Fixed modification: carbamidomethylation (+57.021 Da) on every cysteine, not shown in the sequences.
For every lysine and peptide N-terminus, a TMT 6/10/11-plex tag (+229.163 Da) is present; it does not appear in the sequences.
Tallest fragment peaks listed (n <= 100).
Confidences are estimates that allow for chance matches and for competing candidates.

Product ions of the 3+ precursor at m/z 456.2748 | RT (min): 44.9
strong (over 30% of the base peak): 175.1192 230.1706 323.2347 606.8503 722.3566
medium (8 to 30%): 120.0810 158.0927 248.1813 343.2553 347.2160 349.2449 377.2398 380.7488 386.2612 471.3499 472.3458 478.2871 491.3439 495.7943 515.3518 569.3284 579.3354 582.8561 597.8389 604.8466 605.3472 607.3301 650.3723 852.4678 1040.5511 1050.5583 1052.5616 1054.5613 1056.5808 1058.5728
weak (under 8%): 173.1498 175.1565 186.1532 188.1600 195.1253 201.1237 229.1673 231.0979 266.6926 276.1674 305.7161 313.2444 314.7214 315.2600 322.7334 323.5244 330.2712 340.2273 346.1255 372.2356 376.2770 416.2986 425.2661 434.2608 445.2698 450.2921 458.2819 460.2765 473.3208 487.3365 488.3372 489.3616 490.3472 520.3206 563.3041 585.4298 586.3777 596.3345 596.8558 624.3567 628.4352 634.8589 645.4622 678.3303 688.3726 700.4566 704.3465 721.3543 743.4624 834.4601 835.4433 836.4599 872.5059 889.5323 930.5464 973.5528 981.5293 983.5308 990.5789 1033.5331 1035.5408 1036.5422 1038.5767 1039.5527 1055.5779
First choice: FTEDLKR
Posterior probability: 99%
Modifications: only the fixed ones
Molecular formula: C56[13C]8H105N13[15N]2O17
Share of listed intensity explained: 56%
Neutral mass: 1365.803 Da
Stretches of unproven order: none
Matched peaks: whole tag (230.1706), b4 (722.3566), y3^2 (323.2347), y1 (175.1192), b2 (478.2871), y2-NH3 (515.3518), b1 (377.2398), b3 (607.3301), immonium F (120.0810), y4^2 (380.7488), a1 (349.2449), y6^2 (495.7943), int(LK) (471.3499), y1-NH3 (158.0927), a3 (579.3354), b5 (835.4433), b2-H2O (460.2765), y6 (990.5789), y3-NH3 (628.4352), y4-NH3 (743.4624), int(TED) (346.1255), a2 (450.2921), b4-H2O (704.3465), b6^2 (596.8558), y6-NH3 (973.5528), y2^2 (266.6926), y3-NH3^2 (314.7214), y4-NH3^2 (372.2356), y5-NH3 (872.5059), y3 (645.4622), int(DLK) (586.3777), int(TE) (231.0979), y5^2 (445.2698), y5 (889.5323)

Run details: Sample: Cricetulus griseus. Conditions of this sample: tmt channels: CHO-K1-IgG cells, CHL-YN-IgG cells, lung tissue (triplicates); fraction: 12. The protein sample was treated with trypsin for digestion. The measurements used Orbitrap Fusion Lumos as the mass spectrometer and HCD for fragmentation.